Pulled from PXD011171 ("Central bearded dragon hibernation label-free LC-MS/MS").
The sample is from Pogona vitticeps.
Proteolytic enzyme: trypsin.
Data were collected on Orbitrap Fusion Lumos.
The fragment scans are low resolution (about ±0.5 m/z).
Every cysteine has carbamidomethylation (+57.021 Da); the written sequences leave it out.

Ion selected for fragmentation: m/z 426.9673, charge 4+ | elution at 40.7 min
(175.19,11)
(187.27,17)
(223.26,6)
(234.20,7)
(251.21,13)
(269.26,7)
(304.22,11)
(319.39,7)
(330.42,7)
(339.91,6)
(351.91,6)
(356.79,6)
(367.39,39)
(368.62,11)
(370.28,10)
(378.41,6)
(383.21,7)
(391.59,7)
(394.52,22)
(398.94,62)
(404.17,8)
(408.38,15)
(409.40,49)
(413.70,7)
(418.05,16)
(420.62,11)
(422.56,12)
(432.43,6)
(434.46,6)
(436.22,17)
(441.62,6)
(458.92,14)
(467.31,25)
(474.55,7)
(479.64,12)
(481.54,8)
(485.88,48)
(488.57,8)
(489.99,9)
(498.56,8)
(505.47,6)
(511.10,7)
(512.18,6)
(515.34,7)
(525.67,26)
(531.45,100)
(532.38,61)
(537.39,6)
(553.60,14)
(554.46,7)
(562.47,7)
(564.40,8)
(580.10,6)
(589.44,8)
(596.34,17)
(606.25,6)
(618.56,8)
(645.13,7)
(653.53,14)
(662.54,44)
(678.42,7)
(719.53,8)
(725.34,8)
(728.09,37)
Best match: LHMSNRKLEEYER (very high)
Theoretical neutral mass: 1703.8413 Da
Mass error: -0.7 ppm
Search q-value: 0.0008
From protein: Ras/Rap GTPase-activating protein SynGAP isoform X1 (SYNGAP1, A0ABM5FCV5)
Location: 1122-1134
Organism: Pogona vitticeps
Order not fixed by the main ion series: S4-R6
Fragment matches:
y1 +R	175.19
y2 +E	304.22
y3 +Y	467.31
y4 +E	596.34
y5 +E	725.34
y10++	662.54
y11++ +M	728.09
y11+++	485.88
y12+++ +H	531.45
b2 +LH	251.21
b6++	370.28
b7++ +K	434.46
a2	223.26
p-H2O++++	422.56